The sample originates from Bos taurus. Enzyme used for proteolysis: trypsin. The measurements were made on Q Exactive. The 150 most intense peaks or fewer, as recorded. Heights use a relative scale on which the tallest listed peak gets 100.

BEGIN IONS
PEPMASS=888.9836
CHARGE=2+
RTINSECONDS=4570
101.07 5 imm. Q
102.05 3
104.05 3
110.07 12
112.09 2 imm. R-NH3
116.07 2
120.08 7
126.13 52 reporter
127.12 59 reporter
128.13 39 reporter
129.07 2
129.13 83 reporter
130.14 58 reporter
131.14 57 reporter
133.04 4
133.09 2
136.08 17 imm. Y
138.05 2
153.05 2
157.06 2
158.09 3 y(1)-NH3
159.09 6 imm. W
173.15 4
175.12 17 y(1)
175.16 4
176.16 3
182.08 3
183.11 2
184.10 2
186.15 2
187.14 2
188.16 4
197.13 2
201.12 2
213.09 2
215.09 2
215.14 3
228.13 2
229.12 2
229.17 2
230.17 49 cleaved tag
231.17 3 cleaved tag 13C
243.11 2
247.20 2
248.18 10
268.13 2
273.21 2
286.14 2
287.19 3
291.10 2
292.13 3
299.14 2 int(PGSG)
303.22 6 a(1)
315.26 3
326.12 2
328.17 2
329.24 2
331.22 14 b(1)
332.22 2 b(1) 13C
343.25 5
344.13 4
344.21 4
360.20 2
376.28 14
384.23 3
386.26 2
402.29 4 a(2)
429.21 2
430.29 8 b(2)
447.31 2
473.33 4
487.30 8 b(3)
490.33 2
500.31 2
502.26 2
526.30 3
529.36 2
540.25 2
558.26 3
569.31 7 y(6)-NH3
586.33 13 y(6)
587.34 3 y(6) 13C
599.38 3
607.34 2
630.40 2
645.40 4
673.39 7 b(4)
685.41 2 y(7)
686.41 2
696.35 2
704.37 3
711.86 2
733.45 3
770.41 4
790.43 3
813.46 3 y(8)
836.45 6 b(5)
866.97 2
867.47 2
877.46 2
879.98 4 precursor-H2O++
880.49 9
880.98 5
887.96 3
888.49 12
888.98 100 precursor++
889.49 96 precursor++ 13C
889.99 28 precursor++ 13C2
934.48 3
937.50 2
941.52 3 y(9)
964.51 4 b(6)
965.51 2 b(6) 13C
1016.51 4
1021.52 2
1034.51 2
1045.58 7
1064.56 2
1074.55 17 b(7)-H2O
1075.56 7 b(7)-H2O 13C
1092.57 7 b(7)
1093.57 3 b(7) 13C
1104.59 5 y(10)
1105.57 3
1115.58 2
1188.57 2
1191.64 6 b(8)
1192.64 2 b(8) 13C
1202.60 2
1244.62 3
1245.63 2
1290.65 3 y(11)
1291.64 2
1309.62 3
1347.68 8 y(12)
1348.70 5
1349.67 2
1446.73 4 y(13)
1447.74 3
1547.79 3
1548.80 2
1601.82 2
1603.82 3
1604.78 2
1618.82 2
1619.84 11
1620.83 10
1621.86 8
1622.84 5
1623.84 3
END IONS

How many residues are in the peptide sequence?
Peptide length = 14 residues.

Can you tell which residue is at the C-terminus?
Arginine (R).

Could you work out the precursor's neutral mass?
Taking the proton mass 1.00728 off the m/z and then multiplying by 2 gives 1775.953 Da.

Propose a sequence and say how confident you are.
(+229.16)-TVGWYQQVPGSGLR (prob. 0.99)

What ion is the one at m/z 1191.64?
For m/z 1191.64, the assignment is b(8): the first 8 residues (TVGWYQQV), charge 1+.

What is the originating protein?
Ig lamda chain variable region (A0A6B9SCG2), residues 35 to 48.